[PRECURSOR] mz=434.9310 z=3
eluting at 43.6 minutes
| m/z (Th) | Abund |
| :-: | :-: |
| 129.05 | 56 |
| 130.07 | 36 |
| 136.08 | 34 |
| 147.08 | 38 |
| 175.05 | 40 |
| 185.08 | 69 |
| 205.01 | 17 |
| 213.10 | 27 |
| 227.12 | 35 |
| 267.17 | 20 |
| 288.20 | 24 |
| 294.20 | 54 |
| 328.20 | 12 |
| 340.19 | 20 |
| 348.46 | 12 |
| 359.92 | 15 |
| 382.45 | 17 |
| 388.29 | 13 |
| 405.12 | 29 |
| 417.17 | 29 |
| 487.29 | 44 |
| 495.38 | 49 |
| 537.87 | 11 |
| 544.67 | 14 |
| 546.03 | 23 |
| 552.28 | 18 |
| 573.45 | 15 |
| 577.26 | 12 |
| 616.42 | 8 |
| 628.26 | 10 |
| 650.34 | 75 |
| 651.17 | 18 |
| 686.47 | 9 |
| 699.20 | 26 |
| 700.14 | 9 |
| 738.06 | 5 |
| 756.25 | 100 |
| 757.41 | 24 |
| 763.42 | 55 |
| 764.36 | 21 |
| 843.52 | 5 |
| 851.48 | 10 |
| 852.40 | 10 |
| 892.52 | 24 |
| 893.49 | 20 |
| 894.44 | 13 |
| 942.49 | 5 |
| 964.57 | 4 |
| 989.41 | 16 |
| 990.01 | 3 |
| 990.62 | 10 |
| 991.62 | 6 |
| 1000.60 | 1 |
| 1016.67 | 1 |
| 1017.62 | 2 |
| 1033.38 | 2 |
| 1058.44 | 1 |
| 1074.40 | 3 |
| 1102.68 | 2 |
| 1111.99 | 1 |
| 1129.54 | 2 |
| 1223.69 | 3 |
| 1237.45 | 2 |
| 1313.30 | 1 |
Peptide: VLTPELYAKLR, 99%
Modifications: none
Theoretical neutral mass: 1301.7707 Da
Error: +0.3 ppm
Share of listed intensity explained: 42%
Cleavages seen: 8 of 10
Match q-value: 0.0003
Fragment matches: 650.34 (y5) | 185.08 (a2) | 763.42 (y6) | 495.38 (y8++) | 487.29 (y4) | 175.05 (y1) | 136.08 (imm. Y) | 213.10 (b2) | 892.52 (y7) | 288.20 (y2) | 546.03 (y9++) | 764.36 (y6 13C) | 651.17 (y5 13C) | 382.45 (y6++) | 989.41 (y8)

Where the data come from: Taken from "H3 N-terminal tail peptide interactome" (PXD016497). Organism(s): Xenopus laevis. Recorded for this sample: material: egg extract; extract: biotinylated H3.3 N-terminal tail peptide pull-down, streptavidin beads. Proteolytic enzyme: trypsin. Mass spectrometer Orbitrap Fusion, fragmentation HCD. The fragment scans are low resolution (about ±0.5 m/z).